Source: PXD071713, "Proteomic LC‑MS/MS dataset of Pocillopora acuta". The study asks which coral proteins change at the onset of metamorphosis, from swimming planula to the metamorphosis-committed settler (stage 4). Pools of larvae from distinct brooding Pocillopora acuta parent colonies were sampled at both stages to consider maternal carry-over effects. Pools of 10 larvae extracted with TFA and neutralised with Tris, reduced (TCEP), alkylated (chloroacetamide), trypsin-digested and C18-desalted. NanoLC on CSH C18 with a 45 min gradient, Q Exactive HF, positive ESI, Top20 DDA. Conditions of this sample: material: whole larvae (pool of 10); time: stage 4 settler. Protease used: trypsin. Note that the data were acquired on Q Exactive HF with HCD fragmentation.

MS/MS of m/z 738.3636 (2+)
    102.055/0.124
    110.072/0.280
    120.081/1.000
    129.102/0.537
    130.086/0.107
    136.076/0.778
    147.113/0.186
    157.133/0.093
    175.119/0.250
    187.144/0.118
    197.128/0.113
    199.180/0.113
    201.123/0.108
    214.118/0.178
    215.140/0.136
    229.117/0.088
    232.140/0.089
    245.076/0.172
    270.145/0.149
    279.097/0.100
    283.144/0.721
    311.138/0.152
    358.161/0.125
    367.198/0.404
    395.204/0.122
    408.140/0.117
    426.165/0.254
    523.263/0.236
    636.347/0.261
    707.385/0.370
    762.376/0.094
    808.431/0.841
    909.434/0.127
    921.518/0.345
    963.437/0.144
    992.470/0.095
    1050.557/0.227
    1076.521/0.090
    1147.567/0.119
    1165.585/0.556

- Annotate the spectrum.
  175.119 = y1 +R, 232.140 = y2 +G, 395.204 = y3 +Y, 523.263 = y4 +Q, 636.347 = y5 +I, 707.385 = y6 +A, 808.431 = y7 +T, 921.518 = y8 +L, 1050.557 = y9 +E, 1165.585 = y10 +D, 311.138 = b2 +FY, 426.165 = b3 +D, 1147.567 = y10-H2O, 283.144 = a2, 187.144 = internal LT-CO, 197.128 = internal LT-H2O, 215.140 = internal LT, 245.076 = internal DE, 279.097 = internal YD, 358.161 = internal DEL, 408.140 = internal YDE, 102.055 = imm. E, 120.081 = imm. F, 136.076 = imm. Y

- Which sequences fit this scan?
  FYDELTAIQYGR (99%)